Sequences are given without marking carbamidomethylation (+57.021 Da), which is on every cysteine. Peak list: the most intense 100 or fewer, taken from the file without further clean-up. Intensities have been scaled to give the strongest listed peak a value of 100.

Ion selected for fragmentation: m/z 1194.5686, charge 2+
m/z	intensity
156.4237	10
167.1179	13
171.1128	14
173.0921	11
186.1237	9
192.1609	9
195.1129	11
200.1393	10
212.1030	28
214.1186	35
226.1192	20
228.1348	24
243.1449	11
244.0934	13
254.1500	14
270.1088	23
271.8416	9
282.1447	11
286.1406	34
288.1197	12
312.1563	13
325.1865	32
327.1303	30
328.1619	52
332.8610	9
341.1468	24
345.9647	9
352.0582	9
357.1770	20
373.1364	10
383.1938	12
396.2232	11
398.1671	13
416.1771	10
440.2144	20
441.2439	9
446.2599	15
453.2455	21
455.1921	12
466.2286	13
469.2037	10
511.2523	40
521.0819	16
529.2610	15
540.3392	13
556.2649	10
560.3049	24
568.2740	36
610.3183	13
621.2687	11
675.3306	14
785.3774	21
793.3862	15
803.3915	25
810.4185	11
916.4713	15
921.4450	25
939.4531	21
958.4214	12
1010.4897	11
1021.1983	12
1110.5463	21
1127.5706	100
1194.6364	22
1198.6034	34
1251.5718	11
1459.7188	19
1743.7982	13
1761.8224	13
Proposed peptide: GLDATAVGDEGGFAPNIQDNKEGL
Est. probability: 0.99
Share of listed intensity explained: 52% | Cleavages seen: 12 of 23 | Source protein: Enolase (enol-1, Q27527) | Organism: Caenorhabditis elegans | Observed mass: 2387.123 Da
Annotation:
* 1127.5706 = y10
* 511.2523 = b6-18
* 568.2740 = internal PNIQD
* 286.1406 = b3
* 1198.6034 = y11
* 325.1865 = internal PNI
* 921.4450 = y18-18^2
* 803.3915 = y7
* 228.1348 = internal AVG
* 560.3049 = y5
* 270.1088 = internal DAT-18
* 1110.5463 = y10-17
* 453.2455 = internal PNIQ
* 785.3774 = y7-18
* 440.2144 = b5-18
* 357.1770 = b4
* 1459.7188 = y14
* 446.2599 = y4
* 529.2610 = b6
* 916.4713 = y8
* 675.3306 = y6
* 171.1128 = b2
* 1743.7982 = y17-17
* 244.0934 = internal EGG
* 610.3183 = b7-18
* 288.1197 = internal DAT
* 396.2232 = internal APNI

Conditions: Material from Caenorhabditis elegans was analysed. The sample: strain: syp-4::ha(ie29); gfp::cosa-1(meIs8); genotype: HA-tagged SYP-4, GFP-tagged COSA-1; material: meiotic nuclei from germline; time: young adult (48 hours after L1); medium: peptone-enriched nematode growth medium with E. coli OP50; treatment: bait: anti-HA antibody (SYP-4::HA); extract: anti-HA immunoprecipitation, in-gel digestion. The proteins underwent chymotrypsin digestion.